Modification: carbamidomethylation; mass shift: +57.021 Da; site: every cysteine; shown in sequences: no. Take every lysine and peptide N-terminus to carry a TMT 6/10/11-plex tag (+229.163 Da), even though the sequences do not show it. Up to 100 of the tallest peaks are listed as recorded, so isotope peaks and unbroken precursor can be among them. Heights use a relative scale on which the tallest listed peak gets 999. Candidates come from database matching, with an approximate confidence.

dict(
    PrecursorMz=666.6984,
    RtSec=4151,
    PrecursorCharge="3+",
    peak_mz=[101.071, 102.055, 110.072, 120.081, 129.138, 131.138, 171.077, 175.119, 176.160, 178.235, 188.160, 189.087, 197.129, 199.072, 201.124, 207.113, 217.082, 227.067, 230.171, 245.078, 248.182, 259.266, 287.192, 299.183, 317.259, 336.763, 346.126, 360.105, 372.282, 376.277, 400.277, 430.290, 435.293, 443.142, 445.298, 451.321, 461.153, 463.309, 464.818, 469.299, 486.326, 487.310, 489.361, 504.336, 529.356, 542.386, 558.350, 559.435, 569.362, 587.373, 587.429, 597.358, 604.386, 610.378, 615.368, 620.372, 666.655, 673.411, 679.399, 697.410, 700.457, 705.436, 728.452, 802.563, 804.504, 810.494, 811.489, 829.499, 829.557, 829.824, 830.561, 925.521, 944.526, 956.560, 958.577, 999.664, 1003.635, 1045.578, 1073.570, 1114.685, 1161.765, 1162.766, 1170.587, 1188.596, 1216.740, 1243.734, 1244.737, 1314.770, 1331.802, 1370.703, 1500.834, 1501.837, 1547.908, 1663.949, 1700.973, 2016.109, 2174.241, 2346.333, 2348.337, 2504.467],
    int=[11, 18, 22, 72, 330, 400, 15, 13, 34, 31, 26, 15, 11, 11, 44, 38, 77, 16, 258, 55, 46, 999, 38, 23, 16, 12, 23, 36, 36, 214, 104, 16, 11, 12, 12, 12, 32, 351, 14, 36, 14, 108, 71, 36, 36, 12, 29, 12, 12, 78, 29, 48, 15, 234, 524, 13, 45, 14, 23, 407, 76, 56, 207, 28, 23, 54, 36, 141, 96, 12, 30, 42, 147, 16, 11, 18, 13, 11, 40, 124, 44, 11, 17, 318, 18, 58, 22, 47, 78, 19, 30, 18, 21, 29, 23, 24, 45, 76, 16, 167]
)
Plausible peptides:
1. GISQITDEDISFSK (confidence 99%)
Mods: only the fixed ones
Elemental formula: C82[13C]8H146N18[15N]2O30
Precursor error: +0.5 ppm
Share of listed intensity explained: 62%
Bonds covered: 13 of 13
Order taken from the database: none
Annotated peaks: {"615.368": "b4", "697.410": "y4", "131.138": "reporter ion", "463.309": "y2", "129.138": "reporter ion", "1188.596": "b9", "230.171": "cleaved tag", "610.378": "y3", "376.277": "y1", "728.452": "b5", "944.526": "b7", "829.499": "b6", "487.310": "b3", "400.277": "b2", "587.373": "a4", "217.082": "int. TD", "700.457": "a5", "120.081": "immonium F", "245.078": "int. DE", "810.494": "y5", "597.358": "b4-H2O", "201.124": "int. IS", "925.521": "y6", "1073.570": "b8", "287.192": "b1", "372.282": "a2", "360.105": "int. DED", "469.299": "b3-H2O", "461.153": "int. TDED", "346.126": "int. TDE", "679.399": "y4-H2O", "1370.703": "b11-H2O", "102.055": "immonium E", "1170.587": "b9-H2O", "227.067": "int. DE-H2O", "189.087": "int. TD-CO", "445.298": "y2-H2O", "1045.578": "a8", "101.071": "immonium Q", "199.072": "int. TD-H2O"}

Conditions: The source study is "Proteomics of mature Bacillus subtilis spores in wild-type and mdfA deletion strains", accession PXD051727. The material is from Bacillus subtilis PY79. The sample: strain: PY79; material: mature spores; extract: high pH reversed-phase peptide fraction; fraction: 4. The proteins were cleaved with trypsin. Instrument used: Orbitrap Fusion.